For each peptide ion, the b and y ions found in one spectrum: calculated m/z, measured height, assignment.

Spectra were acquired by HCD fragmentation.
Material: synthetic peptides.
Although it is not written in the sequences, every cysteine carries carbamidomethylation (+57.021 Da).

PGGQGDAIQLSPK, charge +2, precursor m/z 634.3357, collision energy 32
[147.113,130] "y1"
[155.081,310] "b2"
[212.103,240] "b3"
[244.166,999] "y2"
[331.198,509] "y3"
[340.162,340] "b4"
[397.183,50] "b5"
[444.282,160] "y4"
[512.210,250] "b6"
[572.340,290] "y5"
[583.247,150] "b7"
[585.809,20] "y12^2"
[685.424,150] "y6"
[696.331,190] "b8"
[756.461,330] "y7"
[824.390,200] "b9"
[871.488,180] "y8"
[928.510,719] "y9"
[937.474,90] "b10"
[1024.506,120] "b11"
[1056.568,80] "y10"
[1113.590,290] "y11"
[1170.611,599] "y12"

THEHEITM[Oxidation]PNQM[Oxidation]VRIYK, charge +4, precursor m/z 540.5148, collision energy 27
[147.113,70] "y1"
[239.114,100] "b2"
[253.111,30] "b4^2"
[310.176,20] "y2"
[317.633,190] "b5^2"
[368.156,30] "b3"
[374.175,180] "b6^2"
[388.878,70] "y9^3"
[424.698,140] "b7^2"
[437.890,30] "y10^3"
[445.531,10] "b11^3"
[471.572,80] "y11^3"
[477.266,10] "y7^2"
[498.216,200] "b8^2"
[505.215,90] "b4"
[509.267,20] "y12^3"
[534.287,50] "y8^2"
[579.600,30] "b14^3"
[582.813,999] "y9^2"
[634.258,210] "b5"
[640.982,50] "y15^3"
[656.331,150] "y10^2"
[667.793,10] "b11^2"
[671.649,10] "b16^3"
[678.430,10] "y5"
[686.668,30] "y16^3"
[706.855,290] "y11^2"
[747.342,130] "b6"
[763.397,70] "y12^2"
[825.465,20] "y6"
[827.918,20] "y13^2"
[848.390,30] "b7"
[925.438,20] "b15^2"
[953.524,20] "y7"
[995.425,30] "b8"
[1164.619,40] "y9"

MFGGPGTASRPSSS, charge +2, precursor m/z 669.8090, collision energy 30
[106.050,34] "y1"
[193.082,34] "y2"
[279.116,348] "b2"
[280.114,45] "y3"
[336.138,191] "b3"
[377.167,146] "y4"
[393.159,146] "b4"
[473.733,730] "y10^2"
[502.244,157] "y11^2"
[530.755,101] "y12^2"
[533.268,79] "y5"
[604.289,202] "y13^2"
[620.300,348] "y6"
[648.281,34] "b7"
[691.337,483] "y7"
[792.385,213] "y8"
[849.406,258] "y9"
[946.459,618] "y10"
[962.451,112] "b10"
[1003.480,225] "y11"
[1060.502,999] "y12"
[1207.570,135] "y13"

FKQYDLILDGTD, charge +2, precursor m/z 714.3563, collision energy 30
[134.045,210] "y1"
[235.092,719] "y2"
[276.171,410] "b2"
[292.114,260] "y3"
[398.205,60] "b6^2"
[404.229,330] "b3"
[407.141,260] "y4"
[511.289,30] "b8^2"
[520.225,599] "y5"
[567.293,130] "b4"
[633.309,310] "y6"
[682.320,320] "b5"
[746.393,120] "y7"
[795.404,639] "b6"
[908.488,999] "b7"
[1021.572,340] "b8"
[1136.599,230] "b9"
[1193.620,160] "b10"

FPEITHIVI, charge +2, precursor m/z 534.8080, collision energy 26
[132.102,150] "y1"
[231.170,450] "y2"
[245.128,160] "b2"
[344.254,20] "y3"
[363.184,270] "b6^2"
[374.171,70] "b3"
[419.727,969] "b7^2"
[461.274,999] "y8^2"
[469.261,859] "b8^2"
[481.313,30] "y4"
[487.255,20] "b4"
[582.361,70] "y5"
[588.303,20] "b5"
[695.445,90] "y6"
[725.362,639] "b6"
[824.488,230] "y7"
[838.446,500] "b7"
[921.540,160] "y8"
[937.514,140] "b8"

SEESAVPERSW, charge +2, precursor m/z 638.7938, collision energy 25
[217.082,120] "b2"
[337.666,10] "y5^2"
[346.124,80] "b3"
[433.157,30] "b4"
[448.230,10] "y3"
[504.194,120] "b5"
[603.262,110] "b6"
[674.326,999] "y5"
[773.394,200] "y6"
[844.431,90] "y7"
[931.463,140] "y8"
[1060.506,80] "y9"
[1072.491,10] "b10"

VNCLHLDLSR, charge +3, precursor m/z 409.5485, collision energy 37
[175.119,360] "y1"
[214.119,50] "b2"
[262.151,160] "y2"
[370.706,549] "y6^2"
[374.149,10] "b3"
[375.235,869] "y3"
[427.248,40] "y7^2"
[490.262,639] "y4"
[507.263,40] "y8^2"
[603.346,999] "y5"
[740.405,699] "y6"
[853.489,180] "y7"

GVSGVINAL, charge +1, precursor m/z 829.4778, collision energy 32
[132.102,20] "y1"
[157.097,190] "b2"
[203.139,100] "y2"
[244.129,759] "b3"
[301.151,999] "b4"
[317.182,180] "y3"
[400.219,919] "b5"
[430.266,110] "y4"
[513.303,190] "b6"
[627.346,30] "b7"
[673.388,10] "y7"
[698.383,140] "b8"

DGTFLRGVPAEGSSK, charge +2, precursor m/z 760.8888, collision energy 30
[147.113,240] "y1"
[173.056,10] "b2"
[234.145,350] "y2"
[274.103,60] "b3"
[321.177,150] "y3"
[378.198,430] "y4"
[421.172,30] "b4"
[472.253,30] "b9^2"
[494.265,10] "y10^2"
[507.241,140] "y5"
[534.256,10] "b5"
[550.807,20] "y11^2"
[572.293,20] "b11^2"
[578.278,40] "y6"
[600.804,20] "b12^2"
[624.341,30] "y12^2"
[674.865,50] "y13^2"
[675.331,619] "y7"
[690.357,80] "b6"
[703.375,999] "y14^2"
[747.378,40] "b7"
[774.399,30] "y8"
[831.421,80] "y9"
[846.447,639] "b8"
[943.500,20] "b9"
[987.522,50] "y10"
[1014.537,130] "b10"
[1100.606,20] "y11"
[1143.579,250] "b11"
[1200.601,100] "b12"
[1287.633,110] "b13"
[1374.665,60] "b14"

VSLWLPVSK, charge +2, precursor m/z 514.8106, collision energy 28
[147.113,20] "y1"
[187.108,280] "b2"
[234.145,120] "y2"
[272.179,100] "y5^2"
[365.218,40] "y6^2"
[421.760,200] "y7^2"
[430.266,799] "y4"
[465.276,20] "y8^2"
[486.271,60] "b4"
[543.350,619] "y5"
[599.355,20] "b5"
[729.429,999] "y6"
[842.513,519] "y7"
[929.545,559] "y8"

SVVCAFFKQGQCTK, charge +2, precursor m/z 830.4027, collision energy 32
[147.113,170] "y1"
[187.108,869] "b2"
[248.160,150] "y2"
[286.176,320] "b3"
[446.207,130] "b4"
[517.244,130] "b5"
[536.250,50] "y4"
[572.284,60] "y9^2"
[593.271,579] "y5"
[607.803,150] "y10^2"
[664.312,100] "b6"
[687.818,789] "y11^2"
[721.330,470] "y6"
[737.352,999] "y12^2"
[786.887,40] "y13^2"
[849.425,679] "y7"
[939.476,40] "b8"
[996.493,749] "y8"
[1067.534,60] "b9"
[1143.562,779] "y9"
[1214.599,599] "y10"
[1374.629,480] "y11"
[1473.698,130] "y12"

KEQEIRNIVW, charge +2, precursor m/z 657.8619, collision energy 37
[205.097,605] "y1"
[258.145,151] "b2"
[304.166,121] "y2"
[386.203,61] "b3"
[392.719,151] "b6^2"
[449.741,771] "b7^2"
[506.283,575] "b8^2"
[515.246,45] "b4"
[555.817,182] "b9^2"
[628.330,61] "b5"
[687.394,227] "y5"
[784.431,91] "b6"
[800.478,575] "y6"
[898.474,439] "b7"
[929.520,454] "y7"
[1011.558,424] "b8"
[1057.579,983] "y8"
[1110.627,197] "b9"
[1186.621,999] "y9"

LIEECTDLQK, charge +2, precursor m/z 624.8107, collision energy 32
[147.113,100] "y1"
[227.175,490] "b2"
[275.171,120] "y2"
[356.218,80] "b3"
[382.684,70] "y6^2"
[388.255,140] "y3"
[485.261,30] "b4"
[503.282,120] "y4"
[568.269,50] "y9^2"
[604.330,150] "y5"
[764.361,290] "y6"
[861.366,40] "b7"
[893.403,300] "y7"
[1022.446,999] "y8"
[1135.530,90] "y9"